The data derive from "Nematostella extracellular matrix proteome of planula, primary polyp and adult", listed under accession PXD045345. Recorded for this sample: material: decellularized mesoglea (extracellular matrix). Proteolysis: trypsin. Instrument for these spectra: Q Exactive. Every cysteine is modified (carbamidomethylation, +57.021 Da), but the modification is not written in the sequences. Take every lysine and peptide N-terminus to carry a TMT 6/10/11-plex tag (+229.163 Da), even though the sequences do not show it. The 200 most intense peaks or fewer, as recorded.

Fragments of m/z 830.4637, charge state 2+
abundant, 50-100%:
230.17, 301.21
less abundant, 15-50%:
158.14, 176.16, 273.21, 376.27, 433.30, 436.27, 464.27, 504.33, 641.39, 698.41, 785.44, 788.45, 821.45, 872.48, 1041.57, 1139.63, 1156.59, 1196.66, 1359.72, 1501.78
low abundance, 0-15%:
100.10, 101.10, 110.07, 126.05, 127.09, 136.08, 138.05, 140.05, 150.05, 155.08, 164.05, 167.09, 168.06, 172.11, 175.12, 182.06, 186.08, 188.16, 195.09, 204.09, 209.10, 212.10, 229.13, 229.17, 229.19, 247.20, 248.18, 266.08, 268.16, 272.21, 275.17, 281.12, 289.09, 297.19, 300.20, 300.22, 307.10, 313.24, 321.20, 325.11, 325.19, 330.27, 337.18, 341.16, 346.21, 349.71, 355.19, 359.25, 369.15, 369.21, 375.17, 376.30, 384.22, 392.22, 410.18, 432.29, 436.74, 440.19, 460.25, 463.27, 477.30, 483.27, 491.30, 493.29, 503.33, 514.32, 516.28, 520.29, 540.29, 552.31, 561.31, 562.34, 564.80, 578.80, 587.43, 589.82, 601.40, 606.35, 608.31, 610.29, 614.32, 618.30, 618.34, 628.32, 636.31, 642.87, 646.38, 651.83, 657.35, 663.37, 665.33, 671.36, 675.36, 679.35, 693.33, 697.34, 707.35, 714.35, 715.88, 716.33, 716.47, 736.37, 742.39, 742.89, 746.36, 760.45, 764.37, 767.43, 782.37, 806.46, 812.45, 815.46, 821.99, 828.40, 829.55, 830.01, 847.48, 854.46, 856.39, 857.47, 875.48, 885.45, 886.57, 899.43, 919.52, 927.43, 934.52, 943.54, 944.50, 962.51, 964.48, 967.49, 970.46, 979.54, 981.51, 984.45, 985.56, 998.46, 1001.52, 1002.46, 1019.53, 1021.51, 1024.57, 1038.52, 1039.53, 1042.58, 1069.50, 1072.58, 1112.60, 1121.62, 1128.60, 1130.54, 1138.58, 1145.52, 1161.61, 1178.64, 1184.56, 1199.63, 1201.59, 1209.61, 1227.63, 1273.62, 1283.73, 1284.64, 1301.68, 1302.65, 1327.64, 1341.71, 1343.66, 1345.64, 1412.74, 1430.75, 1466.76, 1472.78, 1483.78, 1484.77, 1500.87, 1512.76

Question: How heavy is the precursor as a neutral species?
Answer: In daltons, 1658.913, from (m/z − 1.00728) × 2.

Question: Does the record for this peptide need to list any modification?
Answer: No modification to report.

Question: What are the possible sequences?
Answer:
- AYGPGLSSGHAGK 0.99

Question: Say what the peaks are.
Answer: {"376.27": "y(1)", "433.30": "y(2)", "504.33": "y(3)", "641.39": "y(4)", "698.41": "y(5)", "785.44": "y(6)", "872.48": "y(7)", "436.74": "y(7)²⁺", "985.56": "y(8)", "1139.63": "y(10)", "1196.66": "y(11)", "1359.72": "y(12)", "301.21": "b(1)", "464.27": "b(2)", "618.34": "b(4)", "675.36": "b(5)", "788.45": "b(6)", "875.48": "b(7)", "962.51": "b(8)", "1019.53": "b(9)", "1156.59": "b(10)", "578.80": "b(10)²⁺", "1227.63": "b(11)", "614.32": "b(11)²⁺", "1284.64": "b(12)", "359.25": "y(1)-NH3", "767.43": "y(6)-H2O", "384.22": "y(6)-H2O²⁺", "854.46": "y(7)-H2O", "1024.57": "y(9)-H2O", "1121.62": "y(10)-H2O", "561.31": "y(10)-H2O²⁺", "1178.64": "y(11)-H2O", "589.82": "y(11)-H2O²⁺", "1341.71": "y(12)-H2O", "671.36": "y(12)-H2O²⁺", "657.35": "b(5)-H2O", "857.47": "b(7)-H2O", "944.50": "b(8)-H2O", "1001.52": "b(9)-H2O", "1138.58": "b(10)-H2O", "1209.61": "b(11)-H2O", "273.21": "a(1)", "436.27": "a(2)", "493.29": "a(3)", "760.45": "a(6)", "847.48": "a(7)", "934.52": "a(8)", "1128.60": "a(10)", "1199.63": "a(11)", "821.45": "p-H2O²⁺", "127.09": "int. GP-CO", "155.08": "int. GP", "167.09": "int. GH-CO", "195.09": "int. GH", "209.10": "int. HA", "212.10": "int. GPG", "268.16": "int. PGL", "325.19": "int. GPGL", "355.19": "int. PGLS", "369.15": "int. SSGH", "375.17": "int. YGPG", "110.07": "immonium H", "136.08": "immonium Y", "230.17": "tag ion"}

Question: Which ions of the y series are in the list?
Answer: y1, y2, y3, y4, y5, y6, y7, y8, y10, y11 and y12.

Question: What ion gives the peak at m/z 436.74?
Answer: That peak, m/z 436.74, is y(7)²⁺: the last 7 residues (SSGHAGK), charge 2+.

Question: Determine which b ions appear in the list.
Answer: b1, b2, b4, b5, b6, b7, b8, b9, b10, b11 and b12.